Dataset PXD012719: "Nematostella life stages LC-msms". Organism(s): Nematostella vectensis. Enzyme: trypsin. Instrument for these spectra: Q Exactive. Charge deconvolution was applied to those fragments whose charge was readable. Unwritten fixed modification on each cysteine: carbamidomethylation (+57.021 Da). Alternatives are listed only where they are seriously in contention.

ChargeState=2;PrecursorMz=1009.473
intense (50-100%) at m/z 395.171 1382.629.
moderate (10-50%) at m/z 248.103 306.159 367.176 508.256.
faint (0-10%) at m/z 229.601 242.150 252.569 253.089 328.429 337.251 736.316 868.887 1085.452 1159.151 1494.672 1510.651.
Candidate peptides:
* [Carbamyl]-GFFIQPTVFSDVTDDMR - low, 40%
Peak assignments:
internal IQ	242.150
b2	248.103
y2	306.159
a3	367.176
b3	395.171
b4	508.256
y9	1085.452
y12	1382.629